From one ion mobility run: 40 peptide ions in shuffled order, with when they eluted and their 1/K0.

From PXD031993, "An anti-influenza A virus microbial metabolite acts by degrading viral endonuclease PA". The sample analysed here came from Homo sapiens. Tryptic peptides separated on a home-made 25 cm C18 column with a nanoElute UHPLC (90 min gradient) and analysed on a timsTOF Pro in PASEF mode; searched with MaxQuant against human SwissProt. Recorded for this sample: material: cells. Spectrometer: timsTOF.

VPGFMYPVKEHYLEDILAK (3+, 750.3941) RT 66.7 min; 1/K0 = 0.971
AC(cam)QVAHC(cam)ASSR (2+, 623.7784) RT 6.6 min; 1/K0 = 0.953
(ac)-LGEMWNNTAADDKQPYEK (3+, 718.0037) RT 43.6 min; 1/K0 = 0.961
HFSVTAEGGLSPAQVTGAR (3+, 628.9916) RT 38.5 min; 1/K0 = 0.860
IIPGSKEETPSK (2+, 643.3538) RT 8.6 min; 1/K0 = 0.976
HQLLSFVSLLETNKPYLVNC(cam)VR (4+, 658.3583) RT 78.0 min; 1/K0 = 0.925
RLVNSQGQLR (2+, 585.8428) RT 8.8 min; 1/K0 = 0.940
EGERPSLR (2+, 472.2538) RT 7.4 min; 1/K0 = 0.818
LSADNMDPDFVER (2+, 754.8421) RT 42.3 min; 1/K0 = 1.015
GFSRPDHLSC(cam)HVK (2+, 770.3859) RT 9.7 min; 1/K0 = 1.049
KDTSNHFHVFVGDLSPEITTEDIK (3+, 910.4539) RT 53.9 min; 1/K0 = 1.008
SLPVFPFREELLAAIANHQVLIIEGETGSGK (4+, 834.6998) RT 86.1 min; 1/K0 = 0.923
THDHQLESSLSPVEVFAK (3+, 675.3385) RT 46.1 min; 1/K0 = 0.892
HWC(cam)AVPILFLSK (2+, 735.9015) RT 72.0 min; 1/K0 = 1.027
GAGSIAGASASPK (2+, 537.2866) RT 9.7 min; 1/K0 = 0.903
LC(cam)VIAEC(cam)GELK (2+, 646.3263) RT 38.8 min; 1/K0 = 0.970
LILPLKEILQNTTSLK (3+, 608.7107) RT 79.1 min; 1/K0 = 0.886
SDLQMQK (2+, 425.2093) RT 9.2 min; 1/K0 = 0.777
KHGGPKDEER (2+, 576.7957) RT 0.1 min; 1/K0 = 0.872
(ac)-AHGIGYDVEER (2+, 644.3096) RT 22.0 min; 1/K0 = 0.945
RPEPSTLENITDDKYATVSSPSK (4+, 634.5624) RT 33.4 min; 1/K0 = 0.912
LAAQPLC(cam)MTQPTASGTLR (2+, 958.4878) RT 44.9 min; 1/K0 = 1.148
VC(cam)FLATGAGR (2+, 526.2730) RT 32.9 min; 1/K0 = 0.862
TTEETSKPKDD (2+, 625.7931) RT 3.8 min; 1/K0 = 0.898
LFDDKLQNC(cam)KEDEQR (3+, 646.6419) RT 17.4 min; 1/K0 = 0.896
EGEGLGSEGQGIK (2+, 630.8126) RT 15.8 min; 1/K0 = 0.925
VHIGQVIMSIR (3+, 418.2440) RT 45.9 min; 1/K0 = 0.757
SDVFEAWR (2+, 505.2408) RT 46.8 min; 1/K0 = 0.831
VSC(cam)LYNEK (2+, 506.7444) RT 13.1 min; 1/K0 = 0.862
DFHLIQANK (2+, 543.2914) RT 29.3 min; 1/K0 = 0.872
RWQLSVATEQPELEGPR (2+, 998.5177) RT 47.3 min; 1/K0 = 1.167
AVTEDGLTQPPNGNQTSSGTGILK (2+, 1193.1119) RT 41.0 min; 1/K0 = 1.271
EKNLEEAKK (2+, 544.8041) RT 3.5 min; 1/K0 = 0.842
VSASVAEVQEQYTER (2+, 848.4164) RT 31.1 min; 1/K0 = 1.072
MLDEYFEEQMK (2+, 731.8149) RT 51.9 min; 1/K0 = 1.008
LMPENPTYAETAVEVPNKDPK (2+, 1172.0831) RT 39.4 min; 1/K0 = 1.289
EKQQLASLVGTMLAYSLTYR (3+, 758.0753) RT 86.1 min; 1/K0 = 0.920
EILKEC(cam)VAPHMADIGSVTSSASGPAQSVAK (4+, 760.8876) RT 45.4 min; 1/K0 = 1.069
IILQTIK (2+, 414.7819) RT 35.3 min; 1/K0 = 0.799
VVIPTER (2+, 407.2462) RT 20.6 min; 1/K0 = 0.779